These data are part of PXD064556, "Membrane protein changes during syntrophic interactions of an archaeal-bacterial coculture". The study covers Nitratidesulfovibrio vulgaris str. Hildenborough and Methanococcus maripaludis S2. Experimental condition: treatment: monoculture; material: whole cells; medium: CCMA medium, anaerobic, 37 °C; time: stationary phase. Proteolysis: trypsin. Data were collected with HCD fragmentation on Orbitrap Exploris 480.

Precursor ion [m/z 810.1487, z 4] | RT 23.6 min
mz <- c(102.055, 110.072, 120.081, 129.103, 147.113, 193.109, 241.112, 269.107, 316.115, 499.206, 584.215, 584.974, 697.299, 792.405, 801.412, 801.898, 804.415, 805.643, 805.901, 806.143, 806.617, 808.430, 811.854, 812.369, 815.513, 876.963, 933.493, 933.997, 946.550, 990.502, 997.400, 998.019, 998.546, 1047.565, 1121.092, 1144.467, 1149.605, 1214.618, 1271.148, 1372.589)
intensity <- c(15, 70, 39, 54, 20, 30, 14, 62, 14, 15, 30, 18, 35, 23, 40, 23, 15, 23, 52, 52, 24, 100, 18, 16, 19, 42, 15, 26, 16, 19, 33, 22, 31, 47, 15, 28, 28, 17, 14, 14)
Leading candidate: HMADEINEGFVEIHPEDAEKMGIKNKQK [good]
Elemental formula: C139H221N39O46S2; Monoisotopic mass: 3236.5594 Da; Intensity explained: 76%; Backbone bonds with an ion: 13 of 27; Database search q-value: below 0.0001; Protein's organism: Methanococcus maripaludis; Residues whose order the peaks leave open: H1-M2, A3-E5, N7-E8, P15-K20, G22-Q27
Peak annotations:
102.055	imm(E)
110.072	imm(H)
120.081	imm(F)
129.103	y1-H2O
147.113	y1
241.112	a2
269.107	b2
316.115	ADE internal
499.206	b9^2
584.215	b5
584.974	y15^3
697.299	b6
805.643	precursor-H2O^4
805.901	precursor-NH3^4
808.430	y14^2
815.513	y7
876.963	y15^2
933.493	y16^2
933.997	y16^2 isotope
946.550	y8
990.502	y26^3
997.400	b9
998.019	y17^2
1047.565	y18^2
1121.092	y19^2
1144.467	b10
1149.605	y20^2
1271.148	y22^2
1372.589	b12